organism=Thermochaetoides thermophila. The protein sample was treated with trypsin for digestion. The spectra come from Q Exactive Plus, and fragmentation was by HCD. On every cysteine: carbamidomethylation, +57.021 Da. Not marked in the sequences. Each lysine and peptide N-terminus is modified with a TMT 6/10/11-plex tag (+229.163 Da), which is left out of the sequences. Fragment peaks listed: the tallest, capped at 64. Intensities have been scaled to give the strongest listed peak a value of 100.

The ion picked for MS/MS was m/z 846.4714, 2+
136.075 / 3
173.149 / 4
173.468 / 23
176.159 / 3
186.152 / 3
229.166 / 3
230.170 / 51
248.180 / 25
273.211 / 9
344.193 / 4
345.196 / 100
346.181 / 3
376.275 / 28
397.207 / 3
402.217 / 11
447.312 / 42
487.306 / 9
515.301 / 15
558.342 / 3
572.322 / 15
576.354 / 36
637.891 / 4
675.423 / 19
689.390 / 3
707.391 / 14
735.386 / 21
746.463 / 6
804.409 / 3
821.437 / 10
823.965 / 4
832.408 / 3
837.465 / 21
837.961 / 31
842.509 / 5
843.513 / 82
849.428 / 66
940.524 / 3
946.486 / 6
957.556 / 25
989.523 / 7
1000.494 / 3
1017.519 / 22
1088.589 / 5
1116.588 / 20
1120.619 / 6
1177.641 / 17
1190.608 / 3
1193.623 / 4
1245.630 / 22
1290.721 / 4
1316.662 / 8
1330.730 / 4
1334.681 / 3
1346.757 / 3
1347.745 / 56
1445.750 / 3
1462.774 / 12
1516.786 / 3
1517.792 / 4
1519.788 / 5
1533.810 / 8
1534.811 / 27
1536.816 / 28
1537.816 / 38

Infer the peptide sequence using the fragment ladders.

From precursor m/z 846.4714 and charge 2+, the neutral mass comes to 1690.928 Da.

The y series is read from the C-terminus and starts from water plus a proton (19.018):
y1 376.275: +357.257 = K(+229.16)
y2 447.312: +71.037 = A
y3 576.354: +129.042 = E
y4 675.423: +99.069 = V
y5 746.463: +71.040 = A
y6 843.513: +97.050 = P
y7 957.556: +114.043 = N
y8 1120.619: +163.063 = Y
y9 1177.641: +57.022 = G
y10 1290.721: +113.080 = L/I
y11 1347.745: +57.024 = G
MH+ minus the last y ion: 344.19 = possibly D, after taking off the terminal +229.16

b ladder (N-terminus first), start = proton (1.007):
b1 345.196: +344.189 = possibly D, after taking off the terminal +229.16
b2 402.217: +57.021 = G
b3 515.301: +113.084 = L/I
b4 572.322: +57.021 = G
b5 735.386: +163.064 = Y
b6 849.428: +114.042 = N
b7 946.486: +97.058 = P
b8 1017.519: +71.033 = A
b9 1116.588: +99.069 = V
b10 1245.630: +129.042 = E
b11 1316.662: +71.032 = A
MH+ minus water minus the last b ion: 357.26 = K(+229.16)

Putting the steps together: <344.189>GLGYNPAVEAK. This is not a full sequence. L = Leu or Ile.

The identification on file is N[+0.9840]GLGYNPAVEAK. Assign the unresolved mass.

344.189 = [+229.1629]-N[+0.9840] (calculated 344.190)
Calculated mass 1690.930 Da; observed 1690.928 Da.

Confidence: 0.99
Fragment ions: imm(Y) (136.075), cleaved tag (230.170), b1 (345.196), y1 (376.275), int(PAVE) (397.207), b2 (402.217), y2 (447.312), a3 (487.306), b3 (515.301), y3-H2O (558.342), b4 (572.322), y3 (576.354), y4 (675.423), a5 (707.391), b5 (735.386), y5 (746.463), a6 (821.437), b6-NH3 (832.408), prec-H2O++ (837.465), prec-NH3++ (837.961), y6 (843.513), b6 (849.428), y7-NH3 (940.524), b7 (946.486), y7 (957.556), a8 (989.523), b8-NH3 (1000.494), b8 (1017.519), a9 (1088.589), b9 (1116.588), y8 (1120.619), y9 (1177.641), b10 (1245.630), y10 (1290.721), b11 (1316.662), y11-NH3 (1330.730), y11 (1347.745)